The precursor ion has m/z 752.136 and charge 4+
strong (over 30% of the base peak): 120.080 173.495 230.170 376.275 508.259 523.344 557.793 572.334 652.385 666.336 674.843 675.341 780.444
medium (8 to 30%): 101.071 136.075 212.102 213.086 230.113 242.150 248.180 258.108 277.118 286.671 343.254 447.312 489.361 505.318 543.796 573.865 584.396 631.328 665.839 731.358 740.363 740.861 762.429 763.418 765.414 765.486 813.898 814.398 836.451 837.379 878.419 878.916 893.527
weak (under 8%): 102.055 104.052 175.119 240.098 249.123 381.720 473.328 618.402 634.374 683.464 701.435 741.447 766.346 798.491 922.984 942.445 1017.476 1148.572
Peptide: [TMT6plex]-RADGANSNVFSMFEQTQIQEFK[TMT6plex]
Match confidence: confident, 99%
Modifications: a TMT 6/10/11-plex tag on the N-terminus and a TMT 6/10/11-plex tag on K22
Elemental formula: C126[13C]8H207N33[15N]2O41S
Theoretical neutral mass: 3004.5119 Da
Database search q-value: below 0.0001
Taxon: Sus scrofa
Precursor neutral mass: 3004.515 Da
Stretches of unproven order: R1-D3, G4-N8, T16-Q17
Fragment ions: 376.275 (y1), 523.344 (y2), 652.385 (y3), 780.444 (y4), 893.527 (y5), 572.334 (b3), 286.671 (b3²⁺), 508.259 (b8²⁺), 557.793 (b9²⁺), 631.328 (b10²⁺), 674.843 (b11²⁺), 740.363 (b12²⁺), 813.898 (b13²⁺), 878.419 (b14²⁺), 942.445 (b15²⁺), 634.374 (y3-H2O), 762.429 (y4-H2O), 763.418 (y4-NH3), 381.720 (y4-H2O²⁺), 665.839 (b11-H2O²⁺), 666.336 (b11-NH3²⁺), 731.358 (b12-H2O²⁺), 212.102 (int(QT-H2O)), 230.113 (int(QT)), 240.098 (int(EQ-H2O)), 242.150 (int(QI)), 249.123 (int(FE-CO)), 258.108 (int(EQ)), 277.118 (int(FE)), 101.071 (immonium Q), 102.055 (immonium E), 104.052 (immonium M), 120.080 (immonium F), 230.170 (whole tag), 675.341 (b11²⁺ 13C), 740.861 (b12²⁺ 13C), 814.398 (b13²⁺ 13C), 878.916 (b14²⁺ 13C)

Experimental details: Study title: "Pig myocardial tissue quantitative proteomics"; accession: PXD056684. Organism: Sus scrofa domesticus. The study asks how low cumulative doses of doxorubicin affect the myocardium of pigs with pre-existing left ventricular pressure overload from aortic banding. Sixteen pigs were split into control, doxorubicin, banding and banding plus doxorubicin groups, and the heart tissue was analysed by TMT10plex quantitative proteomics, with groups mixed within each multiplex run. The sample: strain: Large White; material: myocardial tissue. Protease used: trypsin. Instrument and fragmentation method: Orbitrap Fusion, HCD.